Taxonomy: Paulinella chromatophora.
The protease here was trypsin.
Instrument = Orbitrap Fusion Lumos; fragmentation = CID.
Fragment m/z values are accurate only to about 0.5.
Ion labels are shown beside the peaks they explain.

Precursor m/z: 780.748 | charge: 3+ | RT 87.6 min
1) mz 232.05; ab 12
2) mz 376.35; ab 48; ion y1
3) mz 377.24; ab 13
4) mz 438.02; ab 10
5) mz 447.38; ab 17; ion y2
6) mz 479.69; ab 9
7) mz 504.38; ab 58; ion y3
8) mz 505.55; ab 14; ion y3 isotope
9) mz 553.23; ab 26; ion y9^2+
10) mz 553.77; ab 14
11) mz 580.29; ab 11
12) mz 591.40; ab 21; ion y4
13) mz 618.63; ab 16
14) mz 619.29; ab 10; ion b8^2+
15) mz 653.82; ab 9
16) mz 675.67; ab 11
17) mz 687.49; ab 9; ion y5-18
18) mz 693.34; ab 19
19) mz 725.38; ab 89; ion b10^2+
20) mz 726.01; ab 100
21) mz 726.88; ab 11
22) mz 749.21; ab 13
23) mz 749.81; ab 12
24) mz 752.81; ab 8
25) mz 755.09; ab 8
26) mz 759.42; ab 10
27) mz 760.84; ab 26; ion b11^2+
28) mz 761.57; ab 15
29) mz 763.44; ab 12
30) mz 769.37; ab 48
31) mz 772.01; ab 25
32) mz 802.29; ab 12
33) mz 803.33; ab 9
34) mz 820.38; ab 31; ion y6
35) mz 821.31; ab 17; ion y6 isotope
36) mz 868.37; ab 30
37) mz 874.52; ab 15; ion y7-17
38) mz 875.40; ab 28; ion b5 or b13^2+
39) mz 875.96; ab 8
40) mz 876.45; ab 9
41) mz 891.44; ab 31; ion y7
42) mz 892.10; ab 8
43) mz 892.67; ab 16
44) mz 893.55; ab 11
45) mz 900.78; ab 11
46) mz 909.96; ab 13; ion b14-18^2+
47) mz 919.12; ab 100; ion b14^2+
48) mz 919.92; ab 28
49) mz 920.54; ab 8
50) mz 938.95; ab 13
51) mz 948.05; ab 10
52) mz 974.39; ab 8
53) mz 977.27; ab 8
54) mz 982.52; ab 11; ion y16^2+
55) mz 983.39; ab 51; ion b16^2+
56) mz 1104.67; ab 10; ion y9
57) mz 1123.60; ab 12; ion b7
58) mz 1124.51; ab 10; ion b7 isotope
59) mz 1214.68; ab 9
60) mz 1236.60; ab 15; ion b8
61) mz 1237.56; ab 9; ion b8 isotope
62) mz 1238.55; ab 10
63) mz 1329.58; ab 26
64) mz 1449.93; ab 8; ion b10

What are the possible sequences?
* [+229.1629]-M[+15.9949]IQQETFLNVADNSGAK[+229.1629] [0.99]

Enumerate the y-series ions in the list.
y1, y2, y3, y4, y6, y7, y9 and y16.

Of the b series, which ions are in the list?
b7, b8, b10, b11, b14 and b16.

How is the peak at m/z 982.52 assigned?
m/z 982.52 is due to y16^2+, that is, the last 16 residues (IQQETFLNVADNSGAK), charge 2+.

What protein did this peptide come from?
Large ribosomal subunit protein uL14c (rpl14, B1X4Z8), residues 1 to 17 (other genes whose proteins hold it: 1).